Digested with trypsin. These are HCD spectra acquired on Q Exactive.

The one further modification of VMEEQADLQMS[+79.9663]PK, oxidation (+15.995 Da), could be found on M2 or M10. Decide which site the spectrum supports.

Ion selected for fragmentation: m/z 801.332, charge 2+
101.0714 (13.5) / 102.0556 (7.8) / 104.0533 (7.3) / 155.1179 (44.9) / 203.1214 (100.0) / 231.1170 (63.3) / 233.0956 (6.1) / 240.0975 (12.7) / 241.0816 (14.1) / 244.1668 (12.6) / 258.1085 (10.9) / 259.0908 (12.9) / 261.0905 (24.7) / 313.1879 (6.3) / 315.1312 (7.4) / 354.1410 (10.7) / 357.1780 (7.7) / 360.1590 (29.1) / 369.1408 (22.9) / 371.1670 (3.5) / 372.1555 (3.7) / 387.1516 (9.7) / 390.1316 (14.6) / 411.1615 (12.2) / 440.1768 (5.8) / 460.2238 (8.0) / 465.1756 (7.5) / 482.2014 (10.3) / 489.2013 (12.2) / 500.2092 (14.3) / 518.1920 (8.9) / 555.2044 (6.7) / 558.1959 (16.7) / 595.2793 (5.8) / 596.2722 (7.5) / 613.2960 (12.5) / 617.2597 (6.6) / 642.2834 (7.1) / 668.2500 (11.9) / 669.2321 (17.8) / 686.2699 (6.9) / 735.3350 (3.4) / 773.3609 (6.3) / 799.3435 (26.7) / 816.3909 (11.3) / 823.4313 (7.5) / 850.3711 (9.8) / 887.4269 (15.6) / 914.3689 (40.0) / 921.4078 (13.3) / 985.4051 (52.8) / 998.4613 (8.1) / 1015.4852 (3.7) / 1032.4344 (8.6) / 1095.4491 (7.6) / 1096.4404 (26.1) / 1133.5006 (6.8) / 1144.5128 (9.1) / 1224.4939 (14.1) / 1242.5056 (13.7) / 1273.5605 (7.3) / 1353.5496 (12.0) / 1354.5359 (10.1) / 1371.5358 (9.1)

On the basis of b2+ at 231.1170, y7+ at 914.3689 and y8+ at 985.4051, the site that fits is M10, not M2. With the modification at M10, the peptide reads VMEEQADLQM[+15.9949]S[+79.9663]PK.

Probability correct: 98%
Peak annotations: y2+ +PK (244.1668) | y3+ +S[+79.9663] (411.1615) | y4+ +M[+15.9949] (558.1959) | y6+ +LQ (799.3435) | y7+ +D (914.3689) | y8+ +A (985.4051) | y10+ +EQ (1242.5056) | y11+ +E (1371.5358) | b2+ +VM (231.1170) | b3+ +E (360.1590) | b4+ +E (489.2013) | b5+ +Q (617.2597) | y3-H3PO4+ (313.1879) | y4-H3PO4+ (460.2238) | y5-H2O+ (668.2500) | y5-NH3+ (669.2321) | y7-H3PO4+ (816.3909) | y7-CH4SO+ (850.3711) | y8-H3PO4+ (887.4269) | y8-CH4SO+ (921.4078) | y9-H3PO4+ (1015.4852) | y9-H2O+ (1095.4491) | y9-NH3+ (1096.4404) | y10-H2O+ (1224.4939) | y11-H3PO4+ (1273.5605) | y11-H2O+ (1353.5496) | y11-NH3+ (1354.5359) | a2+ (203.1214) | internal ME-CO (233.0956) | internal EQ-H2O (240.0975) | internal EE-H2O (241.0816) | internal EQ (258.1085) | internal EE (259.0908) | internal ME (261.0905) | internal QAD (315.1312) | internal DLQ (357.1780) | internal EEQ-H2O (369.1408) | internal EEQ (387.1516) | internal MEE (390.1316) | internal MEEQ (518.1920) | immonium Q (101.0714) | immonium E (102.0556) | immonium M (104.0533)